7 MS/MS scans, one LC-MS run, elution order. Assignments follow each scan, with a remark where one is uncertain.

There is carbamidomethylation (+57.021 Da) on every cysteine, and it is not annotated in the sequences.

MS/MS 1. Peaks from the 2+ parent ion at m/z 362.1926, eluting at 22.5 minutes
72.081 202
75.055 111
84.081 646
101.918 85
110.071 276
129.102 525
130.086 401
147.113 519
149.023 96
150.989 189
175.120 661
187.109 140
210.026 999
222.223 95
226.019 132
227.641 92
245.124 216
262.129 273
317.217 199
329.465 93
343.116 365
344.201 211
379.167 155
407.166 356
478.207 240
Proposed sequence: (-17.03)-QGTHAVK (fair)
Peaks accounted for:
imm K-NH3	84.081
y1-H2O	129.102
y1	147.113
y1-NH3	130.086
b4	407.166
imm H	110.071
b5	478.207
imm V	72.081
y3	317.217
y4²⁺	227.641

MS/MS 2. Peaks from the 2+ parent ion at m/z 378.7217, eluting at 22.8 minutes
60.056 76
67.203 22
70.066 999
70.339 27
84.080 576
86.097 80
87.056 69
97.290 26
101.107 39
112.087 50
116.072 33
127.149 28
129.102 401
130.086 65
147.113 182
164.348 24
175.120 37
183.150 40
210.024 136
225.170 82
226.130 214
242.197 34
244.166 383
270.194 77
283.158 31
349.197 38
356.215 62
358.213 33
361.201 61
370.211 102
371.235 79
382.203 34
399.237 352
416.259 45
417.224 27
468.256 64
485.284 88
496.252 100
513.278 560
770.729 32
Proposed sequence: unassigned

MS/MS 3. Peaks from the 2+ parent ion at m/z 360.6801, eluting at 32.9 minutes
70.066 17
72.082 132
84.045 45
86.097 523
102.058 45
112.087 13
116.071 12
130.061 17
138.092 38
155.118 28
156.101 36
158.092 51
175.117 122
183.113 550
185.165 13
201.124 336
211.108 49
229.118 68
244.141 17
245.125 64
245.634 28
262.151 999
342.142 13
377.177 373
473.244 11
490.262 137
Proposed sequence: no reliable match

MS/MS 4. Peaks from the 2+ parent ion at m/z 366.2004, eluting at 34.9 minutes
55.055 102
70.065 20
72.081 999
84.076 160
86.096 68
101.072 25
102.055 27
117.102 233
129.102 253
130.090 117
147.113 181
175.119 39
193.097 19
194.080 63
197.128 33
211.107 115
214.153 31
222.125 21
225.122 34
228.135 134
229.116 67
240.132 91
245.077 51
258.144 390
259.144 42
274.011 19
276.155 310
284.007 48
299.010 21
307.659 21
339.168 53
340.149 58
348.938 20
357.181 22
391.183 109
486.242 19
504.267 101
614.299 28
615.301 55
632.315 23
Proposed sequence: unidentified

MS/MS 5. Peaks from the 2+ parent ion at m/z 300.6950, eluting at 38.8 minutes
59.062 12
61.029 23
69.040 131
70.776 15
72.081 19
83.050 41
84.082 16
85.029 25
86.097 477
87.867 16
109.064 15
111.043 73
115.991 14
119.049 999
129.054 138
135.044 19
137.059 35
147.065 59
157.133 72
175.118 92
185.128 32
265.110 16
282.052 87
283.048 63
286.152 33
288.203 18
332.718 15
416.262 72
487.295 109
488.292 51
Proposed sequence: no confident match

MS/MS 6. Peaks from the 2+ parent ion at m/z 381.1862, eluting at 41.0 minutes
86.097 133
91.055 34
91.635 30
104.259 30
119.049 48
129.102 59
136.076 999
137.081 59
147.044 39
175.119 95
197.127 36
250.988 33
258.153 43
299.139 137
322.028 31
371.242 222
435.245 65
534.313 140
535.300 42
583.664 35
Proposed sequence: none found

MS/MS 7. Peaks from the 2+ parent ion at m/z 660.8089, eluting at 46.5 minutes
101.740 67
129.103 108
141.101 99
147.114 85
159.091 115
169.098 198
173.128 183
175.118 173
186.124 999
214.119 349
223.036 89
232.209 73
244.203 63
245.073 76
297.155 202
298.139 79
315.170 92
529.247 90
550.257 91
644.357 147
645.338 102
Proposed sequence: no confident match

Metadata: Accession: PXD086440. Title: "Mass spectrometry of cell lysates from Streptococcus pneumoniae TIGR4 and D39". The study's record names Streptococcus pneumoniae TIGR4 and Streptococcus pneumoniae D39. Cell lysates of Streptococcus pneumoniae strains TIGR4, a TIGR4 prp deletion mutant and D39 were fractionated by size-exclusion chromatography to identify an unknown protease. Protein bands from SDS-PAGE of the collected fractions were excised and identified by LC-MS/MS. The peptides result from digestion with trypsin. The measurements were made on Q Exactive HF.